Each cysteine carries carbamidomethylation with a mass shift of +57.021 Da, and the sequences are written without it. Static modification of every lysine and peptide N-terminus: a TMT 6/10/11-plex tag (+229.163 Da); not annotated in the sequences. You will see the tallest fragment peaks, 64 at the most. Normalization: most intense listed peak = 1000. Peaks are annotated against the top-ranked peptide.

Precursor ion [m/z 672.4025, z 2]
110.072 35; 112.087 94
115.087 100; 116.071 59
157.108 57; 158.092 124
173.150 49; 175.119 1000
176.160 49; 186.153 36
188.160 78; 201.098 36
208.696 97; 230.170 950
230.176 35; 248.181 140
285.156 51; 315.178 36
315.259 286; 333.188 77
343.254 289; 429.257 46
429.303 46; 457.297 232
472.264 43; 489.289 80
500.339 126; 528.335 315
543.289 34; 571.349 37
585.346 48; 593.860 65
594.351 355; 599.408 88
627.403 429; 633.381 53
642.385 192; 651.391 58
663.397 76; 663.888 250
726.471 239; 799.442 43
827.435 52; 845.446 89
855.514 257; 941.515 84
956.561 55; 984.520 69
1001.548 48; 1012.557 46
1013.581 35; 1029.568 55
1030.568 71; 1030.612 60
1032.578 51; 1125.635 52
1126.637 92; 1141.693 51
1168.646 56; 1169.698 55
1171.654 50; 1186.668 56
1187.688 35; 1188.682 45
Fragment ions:
175.119: y1 +R
489.289: y4 +TGR
1001.548: y9
343.254: b1 +I
457.297: b2 +N
528.335: b3 +A
627.403: b4 +V
726.471: b5 +V
855.514: b6 +E
956.561: b7 +T
1013.581: b8 +G
585.346: b9(2+) +R
157.108: y1-18
158.092: y1-17
472.264: y4-17
799.442: y7-17
984.520: y9-17
315.259: a1
429.303: a2
500.339: a3
599.408: a4
663.397: precursor-18(2+)
663.888: precursor-17(2+)
285.156: int NAV
315.178: int TGR
112.087: immonium R-17
230.170: cleaved tag
Matches:
#1 INAVVETGRR: almost certain
Modified residues: only the fixed ones | Chemical formula: C54[13C]4H103N18[15N]O17 | Matched intensity: 67% | Bonds covered: 9 of 9 | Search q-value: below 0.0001 | Protein: Spectrin beta chain, non-erythrocytic 1 (SPTBN1, Q01082) | Protein positions: 1225-1234 | Residues the ladder does not order: none

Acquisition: The origin of the sample is Homo sapiens. Recorded for this sample: run type: fraction series; material: cells; fraction: 6. Cleavage enzyme: trypsin. Acquired on Q Exactive HF with HCD.